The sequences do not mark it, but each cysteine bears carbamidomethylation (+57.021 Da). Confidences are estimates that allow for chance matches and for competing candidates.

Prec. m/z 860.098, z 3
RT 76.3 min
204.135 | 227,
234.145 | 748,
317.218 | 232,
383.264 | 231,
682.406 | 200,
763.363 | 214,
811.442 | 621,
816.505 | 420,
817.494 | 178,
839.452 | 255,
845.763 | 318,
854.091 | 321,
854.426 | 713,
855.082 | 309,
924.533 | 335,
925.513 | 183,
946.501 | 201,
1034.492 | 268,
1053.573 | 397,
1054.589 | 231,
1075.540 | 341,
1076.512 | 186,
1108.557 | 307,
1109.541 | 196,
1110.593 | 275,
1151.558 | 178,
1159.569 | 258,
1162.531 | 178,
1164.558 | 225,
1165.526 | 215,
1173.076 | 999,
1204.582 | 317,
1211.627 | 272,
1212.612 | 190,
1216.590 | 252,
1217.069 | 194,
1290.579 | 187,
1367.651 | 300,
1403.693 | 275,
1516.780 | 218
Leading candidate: (carb)-LQRLQELEGTYEENERALESK
Match probability: 99%
Lower-ranked matches: none in contention
Modified residues: carbamylation on the N-terminus
Elemental formula: C108H176N32O41
Calculated mass: 2577.2671 Da
Source protein: Laminin subunit beta-2 (LAMB2, P55268)
Species: Homo sapiens
Neutral mass: 2577.272 Da
Stretches of unproven order: L1-Q5, N14-L18
Labelled peaks: 234.145 is y2; 682.406 is b5; 763.363 is y13^2; 811.442 is b6; 854.091 is prec-H2O^3; 854.426 is prec-NH3^3; 924.533 is b7; 946.501 is y8; 1053.573 is b8; 1075.540 is y9; 1108.557 is b18^2; 1110.593 is b9; 1164.558 is b19-NH3^2; 1173.076 is b19^2; 1204.582 is y10; 1211.627 is b10; 1216.590 is b20^2; 1367.651 is y11

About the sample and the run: The biological source of the sample is Homo sapiens. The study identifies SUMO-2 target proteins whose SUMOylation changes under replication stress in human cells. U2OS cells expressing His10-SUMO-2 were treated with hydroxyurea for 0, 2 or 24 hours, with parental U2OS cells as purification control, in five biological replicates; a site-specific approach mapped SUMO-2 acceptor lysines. The digestion used trypsin. Fragmented using HCD.